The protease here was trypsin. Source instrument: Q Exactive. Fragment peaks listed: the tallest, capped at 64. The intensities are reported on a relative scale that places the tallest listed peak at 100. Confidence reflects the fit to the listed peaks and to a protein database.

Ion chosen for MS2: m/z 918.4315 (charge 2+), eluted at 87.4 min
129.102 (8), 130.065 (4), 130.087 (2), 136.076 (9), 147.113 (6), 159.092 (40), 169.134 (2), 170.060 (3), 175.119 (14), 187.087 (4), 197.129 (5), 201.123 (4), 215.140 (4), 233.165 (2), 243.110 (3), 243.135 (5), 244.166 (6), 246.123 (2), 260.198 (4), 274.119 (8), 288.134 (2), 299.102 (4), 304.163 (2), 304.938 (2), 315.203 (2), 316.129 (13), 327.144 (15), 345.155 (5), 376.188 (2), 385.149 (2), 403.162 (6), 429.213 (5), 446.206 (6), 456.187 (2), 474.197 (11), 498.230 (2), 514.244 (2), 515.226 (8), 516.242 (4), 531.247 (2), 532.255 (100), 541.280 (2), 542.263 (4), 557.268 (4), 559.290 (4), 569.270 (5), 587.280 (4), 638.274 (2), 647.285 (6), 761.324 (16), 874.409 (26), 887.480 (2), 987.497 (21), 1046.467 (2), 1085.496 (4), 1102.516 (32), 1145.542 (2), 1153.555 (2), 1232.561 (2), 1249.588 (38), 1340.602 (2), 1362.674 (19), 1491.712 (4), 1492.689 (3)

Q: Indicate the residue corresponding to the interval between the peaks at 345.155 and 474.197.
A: The difference is 129.042, which corresponds to glutamate (E), residue mass 129.043.

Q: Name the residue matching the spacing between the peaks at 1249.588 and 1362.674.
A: Gap: 113.086 | Match: leucine or isoleucine (L/I) | Residue mass: 113.084

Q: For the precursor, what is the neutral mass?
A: Subtract 1.00728 from the m/z and multiply the result by 2: 1834.848 Da.

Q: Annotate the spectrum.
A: y1 +R at 175.119, y2 +E at 304.163, y4 +PM at 532.255, y5 +D at 647.285, y6 +N at 761.324, y7 +L at 874.409, y8 +I at 987.497, y9 +D at 1102.516, y10 +F at 1249.588, y11 +L at 1362.674, y12 +E at 1491.712, b3 +ASW at 345.155, b4 +E at 474.197, b5 +L at 587.280, y4-H2O at 514.244, y4-NH3 at 515.226, y9-NH3 at 1085.496, y10-NH3 at 1232.561, b3-H2O at 327.144, b4-H2O at 456.187, b5-H2O at 569.270, a4 at 446.206, a5 at 559.290, EL-CO internal at 215.140, EL internal at 243.135, SW-CO internal at 246.123, SW internal at 274.119, WE-CO internal at 288.134, WE internal at 316.129, LFD internal at 376.188, SWE-H2O internal at 385.149, SWE internal at 403.162, WEL internal at 429.213, SWEL internal at 516.242, imm W at 159.092

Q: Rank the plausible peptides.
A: ASWELFDILNDPMER - 0.99

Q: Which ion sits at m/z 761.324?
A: m/z 761.324 is assigned as y6, that is, the last 6 residues (NDPMER), charge 1+.